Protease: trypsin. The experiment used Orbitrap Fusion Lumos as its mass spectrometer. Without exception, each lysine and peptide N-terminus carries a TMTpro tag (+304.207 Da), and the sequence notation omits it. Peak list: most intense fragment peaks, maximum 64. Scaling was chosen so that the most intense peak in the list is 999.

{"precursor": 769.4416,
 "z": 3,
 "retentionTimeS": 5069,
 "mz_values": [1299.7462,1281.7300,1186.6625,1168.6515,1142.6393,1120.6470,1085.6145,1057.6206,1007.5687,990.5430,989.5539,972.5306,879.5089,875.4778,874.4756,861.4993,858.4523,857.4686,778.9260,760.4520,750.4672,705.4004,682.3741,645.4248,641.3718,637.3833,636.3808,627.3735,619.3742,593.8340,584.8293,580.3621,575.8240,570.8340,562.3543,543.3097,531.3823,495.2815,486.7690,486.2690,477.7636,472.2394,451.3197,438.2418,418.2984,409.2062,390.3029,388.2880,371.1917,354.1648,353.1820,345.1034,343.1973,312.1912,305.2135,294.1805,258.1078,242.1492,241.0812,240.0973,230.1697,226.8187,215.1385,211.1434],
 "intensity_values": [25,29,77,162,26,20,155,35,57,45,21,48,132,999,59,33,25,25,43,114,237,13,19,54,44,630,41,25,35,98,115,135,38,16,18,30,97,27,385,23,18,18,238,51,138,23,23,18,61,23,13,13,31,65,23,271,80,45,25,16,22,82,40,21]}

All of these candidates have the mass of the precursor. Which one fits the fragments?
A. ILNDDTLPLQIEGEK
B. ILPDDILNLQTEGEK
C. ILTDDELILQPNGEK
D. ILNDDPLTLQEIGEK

Answer: D

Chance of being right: 0.99
Identified fragments: 875.4778 [b5], 637.3833 [y3], 294.1805 [internal PLT-H2O], 451.3197 [y1], 750.4672 [y4], 1168.6515 [b8-H2O], 1085.6145 [b7], 418.2984 [b1], 580.3621 [y2], 879.5089 [y5], 760.4520 [b4], 531.3823 [b2], 258.1078 [internal QE], 1186.6625 [b8], 312.1912 [internal PLT], 371.1917 [internal LQE], 1007.5687 [y6], 645.4248 [b3], 972.5306 [b6], 990.5430 [y6-NH3], 242.1492 [internal LQ], 215.1385 [internal LT], 619.3742 [y3-H2O], 1057.6206 [a7], 861.4993 [y5-H2O], 343.1973 [internal TLQ], 1281.7300 [b9-H2O], 495.2815 [y6-H2O(2+)], 1299.7462 [b9], 857.4686 [b5-H2O], 858.4523 [b5-NH3], 305.2135 [cleaved tag], 390.3029 [a1], 211.1434 [internal PL], 989.5539 [y6-H2O], 1120.6470 [y7], 682.3741 [internal PLTLQE], 562.3543 [y2-H2O], 472.2394 [internal TLQE], 240.0973 [internal QE-H2O], 345.1034 [internal NDD], 353.1820 [internal LQE-H2O]